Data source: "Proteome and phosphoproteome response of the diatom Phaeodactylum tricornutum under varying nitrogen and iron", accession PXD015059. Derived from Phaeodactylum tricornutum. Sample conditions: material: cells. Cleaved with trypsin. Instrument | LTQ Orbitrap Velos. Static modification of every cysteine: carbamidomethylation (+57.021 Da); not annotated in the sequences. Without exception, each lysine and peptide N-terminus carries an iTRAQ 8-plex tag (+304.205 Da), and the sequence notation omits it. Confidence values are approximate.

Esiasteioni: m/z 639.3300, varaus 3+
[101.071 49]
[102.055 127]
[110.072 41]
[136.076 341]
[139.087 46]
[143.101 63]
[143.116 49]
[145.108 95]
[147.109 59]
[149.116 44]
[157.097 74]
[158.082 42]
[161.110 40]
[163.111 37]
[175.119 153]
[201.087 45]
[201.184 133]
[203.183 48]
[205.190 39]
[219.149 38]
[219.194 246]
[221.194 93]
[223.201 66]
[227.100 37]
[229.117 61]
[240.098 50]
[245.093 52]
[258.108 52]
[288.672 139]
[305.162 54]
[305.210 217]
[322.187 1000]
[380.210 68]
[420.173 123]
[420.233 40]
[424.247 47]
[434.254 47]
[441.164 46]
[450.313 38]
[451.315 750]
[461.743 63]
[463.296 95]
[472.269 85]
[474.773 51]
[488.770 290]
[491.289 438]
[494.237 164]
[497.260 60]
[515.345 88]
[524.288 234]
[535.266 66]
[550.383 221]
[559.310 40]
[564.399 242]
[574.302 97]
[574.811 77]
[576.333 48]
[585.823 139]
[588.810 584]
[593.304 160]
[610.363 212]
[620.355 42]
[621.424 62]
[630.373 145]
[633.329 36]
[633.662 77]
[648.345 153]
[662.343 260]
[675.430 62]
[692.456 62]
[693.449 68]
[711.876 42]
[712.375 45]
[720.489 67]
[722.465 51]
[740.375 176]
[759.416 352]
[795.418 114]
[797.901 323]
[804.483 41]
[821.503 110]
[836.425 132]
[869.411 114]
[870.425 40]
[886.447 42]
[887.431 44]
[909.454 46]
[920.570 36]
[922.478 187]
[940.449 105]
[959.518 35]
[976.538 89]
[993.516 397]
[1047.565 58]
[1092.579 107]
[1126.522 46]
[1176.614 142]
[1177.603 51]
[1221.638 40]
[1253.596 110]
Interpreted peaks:
- y_1, 175.119
- y_2, 322.187
- y_4, 494.237
- y_5, 593.304
- y_6, 740.375
- y_7, 869.411
- y_8, 940.449
- y_10, 1126.522
- b_2, 576.333
- b_2^2+, 288.672
- b_5^2+, 424.247
- b_6, 976.538
- b_6^2+, 488.770
- b_7, 1047.565
- b_7^2+, 524.288
- b_8, 1176.614
- b_8^2+, 588.810
- b_9^2+, 662.343
- b_10^2+, 711.876
- b_12^2+, 797.901
- y_2-NH3, 305.162
- b_2-NH3, 559.310
- b_6-NH3, 959.518
- precursor-H2O^3+, 633.329
- precursor-NH3^3+, 633.662
- internal-GEA-H2O, 240.098
- internal-GEA, 258.108
- imm. E, 102.055
- whole tag, 305.210
- b_10^2+ M+1, 712.375
Proposed peptide: RDLTGEAEFVGDFR (0.99)
Modified residues: only the fixed ones
Elemental formula: C77[13C]7H130N23[15N]O27
Monoisotopic mass: 1914.9742 Da
Intensity explained: 40%
Bond coverage: 10 of 13
Neutral mass: 1914.968 Da
Termini: one end was not made by the enzyme